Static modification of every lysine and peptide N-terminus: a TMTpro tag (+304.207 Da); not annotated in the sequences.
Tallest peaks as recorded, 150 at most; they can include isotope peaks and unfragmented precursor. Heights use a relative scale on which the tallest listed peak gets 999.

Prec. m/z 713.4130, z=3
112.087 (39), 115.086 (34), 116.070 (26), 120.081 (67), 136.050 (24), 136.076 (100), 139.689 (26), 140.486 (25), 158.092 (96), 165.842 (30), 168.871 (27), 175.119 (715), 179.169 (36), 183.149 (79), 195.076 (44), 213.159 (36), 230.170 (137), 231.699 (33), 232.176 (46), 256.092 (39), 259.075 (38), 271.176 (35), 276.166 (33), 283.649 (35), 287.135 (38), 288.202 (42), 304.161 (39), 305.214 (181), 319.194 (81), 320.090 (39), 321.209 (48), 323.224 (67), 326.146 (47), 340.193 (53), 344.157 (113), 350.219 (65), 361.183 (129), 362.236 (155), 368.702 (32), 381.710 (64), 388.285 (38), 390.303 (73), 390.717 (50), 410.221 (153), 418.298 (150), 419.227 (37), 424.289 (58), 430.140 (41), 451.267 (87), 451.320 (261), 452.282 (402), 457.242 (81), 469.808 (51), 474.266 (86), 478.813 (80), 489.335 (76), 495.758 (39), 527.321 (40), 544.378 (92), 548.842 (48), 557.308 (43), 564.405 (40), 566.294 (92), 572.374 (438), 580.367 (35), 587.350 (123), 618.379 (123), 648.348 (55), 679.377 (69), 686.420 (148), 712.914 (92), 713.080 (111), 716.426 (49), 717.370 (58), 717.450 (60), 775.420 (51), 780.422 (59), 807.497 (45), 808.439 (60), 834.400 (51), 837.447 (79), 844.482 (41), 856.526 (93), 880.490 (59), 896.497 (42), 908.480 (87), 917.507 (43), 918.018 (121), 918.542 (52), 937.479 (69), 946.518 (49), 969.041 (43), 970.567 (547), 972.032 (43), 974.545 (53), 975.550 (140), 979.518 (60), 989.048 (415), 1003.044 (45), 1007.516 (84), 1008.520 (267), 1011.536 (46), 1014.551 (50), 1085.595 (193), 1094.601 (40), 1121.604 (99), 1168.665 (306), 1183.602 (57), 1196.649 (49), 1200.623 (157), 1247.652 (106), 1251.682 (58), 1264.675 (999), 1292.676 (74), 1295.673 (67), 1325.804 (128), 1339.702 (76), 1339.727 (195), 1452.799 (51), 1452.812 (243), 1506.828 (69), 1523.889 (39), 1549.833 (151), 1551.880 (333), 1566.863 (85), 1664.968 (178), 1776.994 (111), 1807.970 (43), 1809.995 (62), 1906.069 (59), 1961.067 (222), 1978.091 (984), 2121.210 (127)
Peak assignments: [(175.119, "y1"), (304.161, "y2"), (361.183, "y3"), (474.266, "y4"), (587.350, "y5"), (686.420, "y6"), (856.526, "y8"), (970.567, "y9"), (1085.595, "y10"), (1200.623, "y11"), (1566.863, "y14"), (1776.994, "y16"), (362.236, "b1"), (572.374, "b3"), (469.808, "b6^2+"), (527.321, "b7^2+"), (1168.665, "b8"), (1339.727, "b10"), (1452.812, "b11"), (1551.880, "b12"), (1664.968, "b13"), (158.092, "y1-NH3"), (287.135, "y2-NH3"), (344.157, "y3-NH3"), (457.242, "y4-NH3"), (1183.602, "y11-NH3"), (1339.702, "y12-NH3"), (1549.833, "y14-NH3"), (775.420, "y14-NH3^2+"), (880.490, "y16-NH3^2+"), (544.378, "a3"), (1523.889, "a12"), (213.159, "internal-IV"), (112.087, "immonium R-NH3"), (305.214, "intact tag")]
Possible peptides:
- GPLPLRDDNGIVLLGER (confidence 0.99)
Chemical formula: C88[13C]7H161N25[15N]2O28
Error: -0.4 ppm
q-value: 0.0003
Taxon: Mus musculus
Precursor neutral mass: 2137.217 Da

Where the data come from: The sample was prepared from Mus musculus. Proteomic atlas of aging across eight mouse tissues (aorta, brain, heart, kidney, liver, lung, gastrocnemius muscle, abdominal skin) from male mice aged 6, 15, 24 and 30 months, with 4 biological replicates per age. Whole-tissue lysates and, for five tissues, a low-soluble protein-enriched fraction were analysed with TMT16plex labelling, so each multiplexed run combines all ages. Conditions of this sample: strain: C57BL/6J; genotype: wild type; mixed in run: ages 6, 15, 24 and 30 months. Proteolytic enzyme: trypsin. For these measurements the instrument was Orbitrap Fusion Lumos.